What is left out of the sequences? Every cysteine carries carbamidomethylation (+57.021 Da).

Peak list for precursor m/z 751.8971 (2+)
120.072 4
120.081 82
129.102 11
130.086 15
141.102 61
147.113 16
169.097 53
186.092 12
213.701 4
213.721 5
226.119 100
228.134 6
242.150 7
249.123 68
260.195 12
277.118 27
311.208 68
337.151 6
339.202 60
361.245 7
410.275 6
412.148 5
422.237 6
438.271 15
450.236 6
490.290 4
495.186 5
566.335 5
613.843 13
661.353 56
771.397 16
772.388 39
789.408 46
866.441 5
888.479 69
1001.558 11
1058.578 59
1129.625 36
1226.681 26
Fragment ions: 147.11 = y1, 260.20 = y2, 361.25 = y3, 490.29 = y4, 661.35 = y6, 789.41 = y7, 888.48 = y8, 1001.56 = y9, 1058.58 = y10, 1129.63 = y11, 1226.68 = y12, 613.84 = y12++, 277.12 = b2, 129.10 = y1-H2O, 130.09 = y1-NH3, 771.40 = y7-H2O, 772.39 = y7-NH3, 249.12 = a2, 141.10 = internal-PA-CO, 169.10 = internal-PA, 226.12 = internal-PAG, 228.13 = internal-VQ, 242.15 = internal-AGL, 339.20 = internal-PAGL, 438.27 = internal-PAGLV, 120.08 = imm F
Best match: FEPAGLVQGNETIK, almost certain
PTMs: none
Theoretical neutral mass: 1501.7777 Da
Precursor error: +1.3 ppm
Share of listed intensity explained: 87%
Measured neutral mass: 1501.780 Da
Residues whose order the peaks leave open: F1-E2, G9-N10

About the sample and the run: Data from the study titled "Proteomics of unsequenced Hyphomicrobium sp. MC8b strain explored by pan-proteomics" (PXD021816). The biological source of the sample is Hyphomicrobium sp. MC8b. Sample details: strain: MC8b; material: cells; medium: mineral minimal medium; time: exponential phase; genome: PRJEB40967. Enzyme: trypsin. Instrument | Q Exactive HF.